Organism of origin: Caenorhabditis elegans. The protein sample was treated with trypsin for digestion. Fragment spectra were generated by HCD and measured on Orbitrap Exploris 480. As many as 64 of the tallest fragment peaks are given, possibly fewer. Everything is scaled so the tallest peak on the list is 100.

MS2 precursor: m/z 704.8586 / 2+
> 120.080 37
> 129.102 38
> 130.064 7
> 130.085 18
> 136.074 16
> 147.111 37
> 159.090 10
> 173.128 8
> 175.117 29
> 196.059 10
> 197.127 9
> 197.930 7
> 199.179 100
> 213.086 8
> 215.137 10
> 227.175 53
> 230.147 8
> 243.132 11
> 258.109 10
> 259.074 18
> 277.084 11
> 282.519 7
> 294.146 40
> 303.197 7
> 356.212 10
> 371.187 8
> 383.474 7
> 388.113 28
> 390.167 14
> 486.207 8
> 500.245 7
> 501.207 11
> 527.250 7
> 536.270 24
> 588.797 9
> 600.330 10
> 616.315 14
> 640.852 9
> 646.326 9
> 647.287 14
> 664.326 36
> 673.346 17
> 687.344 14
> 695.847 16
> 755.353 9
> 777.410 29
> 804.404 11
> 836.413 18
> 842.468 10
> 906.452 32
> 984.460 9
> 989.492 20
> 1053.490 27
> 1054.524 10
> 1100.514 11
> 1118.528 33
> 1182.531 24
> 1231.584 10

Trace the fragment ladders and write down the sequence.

The precursor at m/z 704.8586 with charge 2+ has a neutral mass of 1407.703 Da.

y series, read from the C-terminus, beginning at water plus a proton (19.018):
y1 147.111: +128.093 = K
y2 294.146: +147.035 = M(+15.99)
y4 536.270: +242.124 = perhaps E + L/I, or K + N (order unknown)
y5 664.326: +128.056 = Q
y6 777.410: +113.084 = L/I
y7 906.452: +129.042 = E
y8 1053.490: +147.038 = M(+15.99)
y9 1182.531: +129.041 = E
The last y ion falls 226.18 short of MH+, which corresponds to tentatively L/I + L/I

b ions in order from the N-terminus, measured from a proton (1.007):
b2 227.175: +226.168 = tentatively L/I + L/I
b3 356.212: +129.037 = E

Together the steps give {226.168}EM(ox)ELQ{242.124}M(ox)K, with each open stretch written as its mass. L stands for leucine or isoleucine, which have the same mass.

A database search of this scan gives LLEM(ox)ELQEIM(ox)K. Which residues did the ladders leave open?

The gap of 226.168 is LL, calculated 226.168.
The gap of 242.124 is EI, calculated 242.127.
The peptide's calculated mass is 1407.699 Da.

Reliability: high
Annotation: 129.102: y1-H2O; 130.085: y1-NH3; 147.111: y1; 199.179: a2; 215.137: int LE-CO; 227.175: b2; 230.147: y2-CH4SO; 243.132: int LE; 259.074: int EM(ox)-H2O; 277.084: int EM(ox); 294.146: y2; 356.212: b3; 371.187: int ELQ; 390.167: int LEM(ox); 527.250: y8++; 536.270: y4; 600.330: y5-CH4SO; 646.326: y5-H2O; 664.326: y5; 695.847: prec-H2O++; 777.410: y6; 906.452: y7; 984.460: b8-H2O; 989.492: y8-CH4SO; 1053.490: y8; 1118.528: y9-CH4SO; 1182.531: y9